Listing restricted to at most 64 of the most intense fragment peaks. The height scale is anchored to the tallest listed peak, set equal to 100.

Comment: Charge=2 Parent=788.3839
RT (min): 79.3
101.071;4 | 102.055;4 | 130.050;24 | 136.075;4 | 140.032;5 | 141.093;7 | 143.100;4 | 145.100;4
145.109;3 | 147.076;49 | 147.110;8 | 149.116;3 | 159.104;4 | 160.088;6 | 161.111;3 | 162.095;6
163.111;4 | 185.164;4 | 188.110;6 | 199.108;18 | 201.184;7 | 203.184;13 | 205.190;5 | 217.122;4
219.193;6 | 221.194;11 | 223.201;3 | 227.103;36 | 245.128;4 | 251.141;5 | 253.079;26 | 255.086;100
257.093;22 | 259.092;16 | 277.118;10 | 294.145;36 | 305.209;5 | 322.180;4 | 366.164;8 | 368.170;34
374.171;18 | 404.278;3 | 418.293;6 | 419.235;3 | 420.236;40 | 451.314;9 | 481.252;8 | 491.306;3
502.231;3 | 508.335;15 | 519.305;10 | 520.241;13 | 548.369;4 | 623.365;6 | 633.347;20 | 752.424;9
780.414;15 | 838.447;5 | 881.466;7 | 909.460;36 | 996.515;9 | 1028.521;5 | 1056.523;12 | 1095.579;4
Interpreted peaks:
m/z 147.076: y1
m/z 294.145: y2
m/z 520.241: y4
m/z 420.236: b1
m/z 519.305: b2
m/z 633.347: b3
m/z 780.414: b4
m/z 909.460: b5
m/z 1056.523: b6
m/z 130.050: y1-NH3
m/z 277.118: y2-NH3
m/z 502.231: y4-H2O
m/z 491.306: a2
m/z 752.424: a4
m/z 881.466: a5
m/z 374.171: EFP internal
m/z 101.071: immonium Q
m/z 102.055: immonium E
m/z 305.209: cleaved tag
Suggested sequence: [+304.2054]-DVNFEFPEFQ
Conf.: near certain
Mods: an iTRAQ 8-plex tag on the N-terminus
Formula: C67[13C]7H102N15[15N]O22
Calculated monoisotopic mass: 1574.7560 Da
Error: -1.7 ppm
Matched intensity: 40%
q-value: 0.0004
Taxon: Homo sapiens
Precursor neutral mass: 1574.753 Da
Termini: one end was not made by the enzyme
Stretches of unproven order: P7-E8

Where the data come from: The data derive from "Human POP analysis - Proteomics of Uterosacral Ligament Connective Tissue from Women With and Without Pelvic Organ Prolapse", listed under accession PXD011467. The specimen is from Homo sapiens. Conditions of this sample: material: uterosacral ligament connective tissue. Proteolysis was carried out with trypsin. Acquisition instrument: Q Exactive.